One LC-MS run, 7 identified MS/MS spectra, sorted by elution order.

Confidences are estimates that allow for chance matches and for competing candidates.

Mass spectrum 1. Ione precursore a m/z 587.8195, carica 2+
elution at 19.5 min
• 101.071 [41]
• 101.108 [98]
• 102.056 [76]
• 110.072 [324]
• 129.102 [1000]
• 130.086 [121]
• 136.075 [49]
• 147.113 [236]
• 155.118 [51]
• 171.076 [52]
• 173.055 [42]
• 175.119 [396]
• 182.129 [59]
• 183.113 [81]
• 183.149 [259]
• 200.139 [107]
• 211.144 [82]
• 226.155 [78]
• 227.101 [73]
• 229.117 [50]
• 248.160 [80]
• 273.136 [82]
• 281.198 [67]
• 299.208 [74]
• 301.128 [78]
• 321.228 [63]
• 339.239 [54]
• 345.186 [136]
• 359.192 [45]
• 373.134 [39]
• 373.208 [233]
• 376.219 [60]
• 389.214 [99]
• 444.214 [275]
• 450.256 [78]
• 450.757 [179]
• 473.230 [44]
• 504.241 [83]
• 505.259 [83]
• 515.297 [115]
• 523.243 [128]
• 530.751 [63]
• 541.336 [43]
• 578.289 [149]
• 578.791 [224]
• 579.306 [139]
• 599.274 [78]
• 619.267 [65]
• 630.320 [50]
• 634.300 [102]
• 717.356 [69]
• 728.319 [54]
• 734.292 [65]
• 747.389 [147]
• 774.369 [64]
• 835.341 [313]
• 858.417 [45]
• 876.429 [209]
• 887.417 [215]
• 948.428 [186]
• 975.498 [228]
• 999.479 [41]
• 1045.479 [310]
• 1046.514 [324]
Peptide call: KELGLEKDDK (probable, 90%)
Identified fragments: y_1 +K (147.113), y_4 +KDD (505.259), y_5 +E (634.300), y_6 +L (747.389), b_5 (541.336), y_1-H2O (129.102), y_1-NH3 (130.086), a_1 (101.108), p-NH3 2+ (579.306), Imm-E (102.056)
Further peaks fit a co-eluting peptide: KPITDDDVDR, 2+, precursor 587.29. Ions: y_1 (175.119), b_2 (226.155), b_3 (339.239), y_3 (389.214), y_4 (504.241), y_5 (619.267), y_6 (734.292), y_7 (835.341), y_8 (948.428), y_9 (1045.479)

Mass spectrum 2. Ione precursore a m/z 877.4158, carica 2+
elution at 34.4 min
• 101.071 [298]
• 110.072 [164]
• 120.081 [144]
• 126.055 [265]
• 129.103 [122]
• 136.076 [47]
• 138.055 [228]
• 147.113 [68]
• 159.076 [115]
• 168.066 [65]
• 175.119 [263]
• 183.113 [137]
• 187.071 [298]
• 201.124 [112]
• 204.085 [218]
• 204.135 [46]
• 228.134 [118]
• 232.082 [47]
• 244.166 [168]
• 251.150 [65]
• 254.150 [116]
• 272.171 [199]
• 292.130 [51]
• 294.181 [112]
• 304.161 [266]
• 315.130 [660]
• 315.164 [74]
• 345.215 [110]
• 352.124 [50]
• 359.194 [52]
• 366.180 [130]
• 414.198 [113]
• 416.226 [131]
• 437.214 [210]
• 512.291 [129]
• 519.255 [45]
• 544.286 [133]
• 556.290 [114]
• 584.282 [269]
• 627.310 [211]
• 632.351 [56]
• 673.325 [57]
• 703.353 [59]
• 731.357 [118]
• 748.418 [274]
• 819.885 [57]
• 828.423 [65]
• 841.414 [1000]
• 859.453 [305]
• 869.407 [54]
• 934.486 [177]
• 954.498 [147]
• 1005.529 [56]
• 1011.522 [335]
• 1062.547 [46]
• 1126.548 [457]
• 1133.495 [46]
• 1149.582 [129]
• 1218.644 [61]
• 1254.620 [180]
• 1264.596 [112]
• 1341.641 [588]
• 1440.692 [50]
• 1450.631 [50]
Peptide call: VTASMDSGAGGTSTSVTPK (confident, 99%)
Identified fragments: y_1 +K (147.113), y_2 +P (244.166), y_3 +T (345.215), y_10 (934.486), y_11 +A (1005.529), y_12 +G (1062.547), y_13 +S (1149.582), y_14 +D (1264.596), b_2 +VT (201.124), b_4 +AS (359.194), y_1-H2O (129.103), y_9-H2O (859.453), b_2-H2O (183.113), b_3-H2O (254.150)

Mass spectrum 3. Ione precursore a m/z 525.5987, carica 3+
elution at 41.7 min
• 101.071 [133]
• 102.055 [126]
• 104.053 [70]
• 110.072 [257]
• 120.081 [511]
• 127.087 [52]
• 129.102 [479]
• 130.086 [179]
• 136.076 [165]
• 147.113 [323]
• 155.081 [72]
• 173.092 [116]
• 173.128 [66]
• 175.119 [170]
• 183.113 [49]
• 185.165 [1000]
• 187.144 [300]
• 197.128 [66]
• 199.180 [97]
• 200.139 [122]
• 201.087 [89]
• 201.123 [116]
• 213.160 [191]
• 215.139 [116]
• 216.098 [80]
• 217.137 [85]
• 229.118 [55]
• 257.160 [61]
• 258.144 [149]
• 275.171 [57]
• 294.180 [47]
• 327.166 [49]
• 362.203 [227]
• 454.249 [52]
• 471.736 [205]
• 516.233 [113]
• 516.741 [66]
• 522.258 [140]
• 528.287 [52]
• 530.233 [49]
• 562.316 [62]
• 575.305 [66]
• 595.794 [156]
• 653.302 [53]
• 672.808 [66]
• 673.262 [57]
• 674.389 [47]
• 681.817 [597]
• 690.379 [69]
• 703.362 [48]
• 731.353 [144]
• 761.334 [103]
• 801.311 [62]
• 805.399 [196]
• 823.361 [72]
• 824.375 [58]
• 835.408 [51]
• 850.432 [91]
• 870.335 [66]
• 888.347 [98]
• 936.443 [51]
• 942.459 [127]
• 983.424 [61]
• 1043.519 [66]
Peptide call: LVGDFTHDQSISQK (confident, 99%)
Identified fragments: y_1 +K (147.113), y_2 +Q (275.171), y_3 +S (362.203), y_5 +SI (562.316), y_6 +Q (690.379), y_7 +D (805.399), y_8 +H (942.459), y_8 2+ (471.736), y_9 +T (1043.519), y_9 2+ (522.258), y_10 2+ +F (595.794), y_11 2+ +D (653.302), y_12 2+ +G (681.817), y_13 2+ +V (731.353), b_2 +LV (213.160), y_1-H2O (129.102), y_1-NH3 (130.086), y_2-H2O (257.160), y_2-NH3 (258.144), y_3-NH3 2+ (173.092), y_12-H2O 2+ (672.808), a_2 (185.165), internal SI-CO (173.128), internal SI-H2O (183.113), internal SI (201.123), internal QS (216.098), Imm-Q (101.071), Imm-H (110.072), Imm-F (120.081)

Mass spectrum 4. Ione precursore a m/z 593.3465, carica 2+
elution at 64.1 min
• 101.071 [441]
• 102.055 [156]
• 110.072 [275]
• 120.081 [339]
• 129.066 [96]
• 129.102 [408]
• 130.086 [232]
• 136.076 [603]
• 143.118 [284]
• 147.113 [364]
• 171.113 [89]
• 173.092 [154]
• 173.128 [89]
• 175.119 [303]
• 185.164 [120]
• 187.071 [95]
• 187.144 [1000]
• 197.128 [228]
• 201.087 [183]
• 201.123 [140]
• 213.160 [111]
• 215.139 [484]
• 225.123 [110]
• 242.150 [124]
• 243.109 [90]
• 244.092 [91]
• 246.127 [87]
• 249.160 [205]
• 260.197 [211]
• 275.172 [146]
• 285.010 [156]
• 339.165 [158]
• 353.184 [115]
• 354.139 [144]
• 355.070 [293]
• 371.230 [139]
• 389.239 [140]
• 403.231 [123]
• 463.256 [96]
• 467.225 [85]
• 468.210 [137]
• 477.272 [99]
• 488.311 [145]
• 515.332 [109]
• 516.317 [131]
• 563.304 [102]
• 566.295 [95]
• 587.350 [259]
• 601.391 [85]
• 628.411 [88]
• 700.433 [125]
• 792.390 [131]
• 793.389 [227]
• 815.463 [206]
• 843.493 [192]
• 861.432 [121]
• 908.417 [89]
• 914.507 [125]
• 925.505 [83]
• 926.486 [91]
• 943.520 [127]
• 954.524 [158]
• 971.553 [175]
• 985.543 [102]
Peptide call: TLQNQLVELK (confident, 99%)
Identified fragments: y_1 +K (147.113), y_2 +L (260.197), y_3 +E (389.239), y_4 +V (488.311), y_5 +L (601.391), y_7 +NQ (843.493), y_8 +Q (971.553), b_2 +TL (215.139), b_8 (926.486), y_1-H2O (129.102), y_1-NH3 (130.086), y_3-H2O (371.230), y_8-NH3 (954.524), y_8-H2O 2+ (477.272), b_2-H2O (197.128), a_2 (187.144), Imm-Q (101.071), Imm-E (102.055)

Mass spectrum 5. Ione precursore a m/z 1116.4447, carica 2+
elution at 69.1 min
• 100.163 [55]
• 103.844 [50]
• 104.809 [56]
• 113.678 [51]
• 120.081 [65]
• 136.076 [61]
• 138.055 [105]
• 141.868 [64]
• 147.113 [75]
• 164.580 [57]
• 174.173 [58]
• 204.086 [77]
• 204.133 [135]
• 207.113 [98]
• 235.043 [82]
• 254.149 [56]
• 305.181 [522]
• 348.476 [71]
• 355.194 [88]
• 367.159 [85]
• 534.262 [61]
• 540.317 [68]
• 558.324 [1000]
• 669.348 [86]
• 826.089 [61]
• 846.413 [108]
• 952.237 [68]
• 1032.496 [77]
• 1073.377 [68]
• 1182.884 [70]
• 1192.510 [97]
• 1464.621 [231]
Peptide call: SFDC[Carbamidomethyl]EESGQC[Carbamidomethyl]WC[Carbamidomethyl]QPGVTGK (probable, 90%)
Identified fragments: y_1 +K (147.113), y_2 +G (204.133), y_3 +T (305.181), y_6 +PGV (558.324), y_8 +C[Carbamidomethyl]Q (846.413), y_9 +W (1032.496), y_10 +C[Carbamidomethyl] (1192.510), y_13 +SGQ (1464.621), y_6-H2O (540.317), y_7-NH3 (669.348), a_2 (207.113), internal PGV (254.149), internal PGVT (355.194), Imm-F (120.081)

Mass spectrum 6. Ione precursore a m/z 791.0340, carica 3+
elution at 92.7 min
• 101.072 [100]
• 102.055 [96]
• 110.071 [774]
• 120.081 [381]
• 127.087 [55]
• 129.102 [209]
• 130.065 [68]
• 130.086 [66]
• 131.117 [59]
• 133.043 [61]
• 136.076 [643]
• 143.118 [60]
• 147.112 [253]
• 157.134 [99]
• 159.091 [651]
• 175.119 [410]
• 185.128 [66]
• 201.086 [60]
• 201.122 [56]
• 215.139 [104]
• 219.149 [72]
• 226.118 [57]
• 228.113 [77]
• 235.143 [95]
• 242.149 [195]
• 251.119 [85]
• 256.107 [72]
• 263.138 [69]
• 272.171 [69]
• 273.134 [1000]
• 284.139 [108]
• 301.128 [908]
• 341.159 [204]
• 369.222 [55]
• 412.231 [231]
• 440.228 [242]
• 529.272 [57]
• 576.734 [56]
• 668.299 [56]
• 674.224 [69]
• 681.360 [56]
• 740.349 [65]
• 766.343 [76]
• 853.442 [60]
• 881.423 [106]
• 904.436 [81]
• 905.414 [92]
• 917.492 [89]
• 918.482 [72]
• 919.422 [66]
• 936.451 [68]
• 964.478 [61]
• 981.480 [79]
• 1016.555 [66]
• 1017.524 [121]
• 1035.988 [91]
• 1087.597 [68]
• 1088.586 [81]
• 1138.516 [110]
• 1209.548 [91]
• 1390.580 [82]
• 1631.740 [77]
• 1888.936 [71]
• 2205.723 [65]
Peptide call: HYPWGVLQVENENHC[Carbamidomethyl]DFVK (probable, 90%)
Identified fragments: y_1 +K (147.112), y_5 (668.299), y_7 +NH (919.422), y_11 (1390.580), y_13 +LQ (1631.740), y_17 2+ (1035.988), b_2 +HY (301.128), b_6 (740.349), b_7 +L (853.442), b_8 +Q (981.480), y_1-H2O (129.102), y_1-NH3 (130.086), b_8-NH3 (964.478), a_2 (273.134), internal LQ (242.149), internal PW (284.139), internal PWG (341.159), internal PWGV (440.228), Imm-Q (101.072), Imm-E (102.055), Imm-H (110.071), Imm-F (120.081), Imm-C(cam) (133.043), Imm-Y (136.076), Imm-W (159.091)

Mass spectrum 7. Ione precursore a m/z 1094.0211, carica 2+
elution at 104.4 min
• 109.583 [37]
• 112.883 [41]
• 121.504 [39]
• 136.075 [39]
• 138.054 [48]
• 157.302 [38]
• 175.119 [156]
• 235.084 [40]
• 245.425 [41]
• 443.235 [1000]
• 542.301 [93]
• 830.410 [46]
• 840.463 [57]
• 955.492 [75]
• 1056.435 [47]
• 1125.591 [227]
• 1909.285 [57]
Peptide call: ITENC[Carbamidomethyl]EDSIGIDGQLVPGNR (probable, 90%)
Identified fragments: y_1 +R (175.119), y_4 +PGN (443.235), y_5 +V (542.301), y_8 +GQL (840.463), y_9 +D (955.492), y_11 +GI (1125.591)

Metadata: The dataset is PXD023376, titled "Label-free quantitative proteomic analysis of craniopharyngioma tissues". In terms of species, the sample is from Homo sapiens. The sample: material: tumor tissue; clinical group: adamantinomatous craniopharyngioma. Digestion enzyme: trypsin. Data were collected with HCD fragmentation on Q Exactive Plus.